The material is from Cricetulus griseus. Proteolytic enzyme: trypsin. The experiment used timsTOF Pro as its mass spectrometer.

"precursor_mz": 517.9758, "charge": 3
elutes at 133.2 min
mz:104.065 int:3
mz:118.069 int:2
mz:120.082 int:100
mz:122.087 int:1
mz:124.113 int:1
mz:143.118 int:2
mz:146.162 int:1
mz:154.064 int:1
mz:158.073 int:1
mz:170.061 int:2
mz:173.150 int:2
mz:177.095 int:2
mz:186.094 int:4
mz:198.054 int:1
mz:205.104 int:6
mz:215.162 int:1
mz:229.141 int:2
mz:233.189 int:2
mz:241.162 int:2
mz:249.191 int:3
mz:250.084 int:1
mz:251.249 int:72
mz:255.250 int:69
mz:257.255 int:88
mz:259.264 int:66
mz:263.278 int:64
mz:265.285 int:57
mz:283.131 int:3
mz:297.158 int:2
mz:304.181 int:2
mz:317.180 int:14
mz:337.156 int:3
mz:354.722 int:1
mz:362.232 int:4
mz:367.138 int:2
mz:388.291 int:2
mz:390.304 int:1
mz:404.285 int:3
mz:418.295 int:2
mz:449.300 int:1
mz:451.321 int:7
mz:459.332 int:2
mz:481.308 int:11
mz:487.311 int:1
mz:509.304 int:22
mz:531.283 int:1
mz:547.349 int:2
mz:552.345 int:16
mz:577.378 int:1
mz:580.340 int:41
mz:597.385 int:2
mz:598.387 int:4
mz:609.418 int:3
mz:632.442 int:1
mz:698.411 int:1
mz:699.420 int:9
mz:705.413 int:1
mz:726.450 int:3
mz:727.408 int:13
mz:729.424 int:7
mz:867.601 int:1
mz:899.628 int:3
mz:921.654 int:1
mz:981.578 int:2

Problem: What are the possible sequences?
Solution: [TMTpro]-GFAFVQFK[TMTpro]
Certainty: confident
Not ruled out: none found

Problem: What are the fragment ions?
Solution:
| m/z | ion |
|---|---|
| 120.082 | imm F |
| 362.232 | b1 |
| 451.321 | y1 |
| 481.308 | a2 |
| 509.304 | b2 |
| 552.345 | a3 |
| 580.340 | b3 |
| 598.387 | y2 |
| 726.450 | y3 |
| 727.408 | b4 |

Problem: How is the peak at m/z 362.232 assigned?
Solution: Peak at m/z 362.232, assigned b1: the first residue (G), charge 1+.

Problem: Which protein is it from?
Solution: RNA-binding protein 28 (Rbm28, A0A3L7IIC6), residues 155 to 162; the same sequence is also encoded elsewhere (other genes: 1).

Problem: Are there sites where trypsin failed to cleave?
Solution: It has none.

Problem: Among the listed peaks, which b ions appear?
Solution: b1, b2, b3 and b4.